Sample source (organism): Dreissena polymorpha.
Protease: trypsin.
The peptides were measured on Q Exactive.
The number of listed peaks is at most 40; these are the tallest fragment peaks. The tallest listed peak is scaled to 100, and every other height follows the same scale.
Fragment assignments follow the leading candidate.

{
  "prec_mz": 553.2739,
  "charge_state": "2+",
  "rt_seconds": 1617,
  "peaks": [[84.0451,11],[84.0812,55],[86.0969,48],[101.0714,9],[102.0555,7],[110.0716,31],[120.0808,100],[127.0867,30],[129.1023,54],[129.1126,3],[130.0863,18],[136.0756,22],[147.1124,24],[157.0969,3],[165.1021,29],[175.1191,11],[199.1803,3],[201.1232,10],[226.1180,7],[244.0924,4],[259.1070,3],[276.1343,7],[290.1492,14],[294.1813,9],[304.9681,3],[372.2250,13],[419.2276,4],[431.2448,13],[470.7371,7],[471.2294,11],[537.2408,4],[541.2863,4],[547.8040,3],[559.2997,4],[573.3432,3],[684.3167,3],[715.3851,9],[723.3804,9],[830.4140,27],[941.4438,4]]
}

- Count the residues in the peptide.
  Residue count: 9.

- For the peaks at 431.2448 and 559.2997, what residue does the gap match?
  It works out to 128.0549, which fits glutamine (Q) (residue mass 128.0586).

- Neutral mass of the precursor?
  Neutral mass = 2 × (m/z − 1.00728) = 1104.533 Da.

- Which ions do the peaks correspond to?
  120.0808 immonium F; 84.0812 immonium K-NH3; 129.1023 y1-H2O; 110.0716 immonium H; 830.4140 y7; 147.1124 y1; 130.0863 y1-NH3; 431.2448 y3; 84.0451 immonium Q-NH3; 471.2294 y8-NH3++; 715.3851 y6; 101.0714 immonium Q; 294.1813 y2; 276.1343 b2; 470.7371 y8-H2O++; 244.0924 internal QD; 541.2863 y4-H2O; 559.2997 y4; 157.0969 internal GV; 259.1070 b2-NH3

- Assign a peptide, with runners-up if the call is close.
  FQDGVQHFK
Probability correct: 99%

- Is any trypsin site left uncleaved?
  None present.

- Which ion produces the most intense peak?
  The signal at m/z 120.0808 is annotated immonium F: the immonium ion of phenylalanine.

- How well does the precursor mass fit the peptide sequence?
  The calculated m/z comes out at 553.2749, for an error of -1.8 ppm.

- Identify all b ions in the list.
  b2.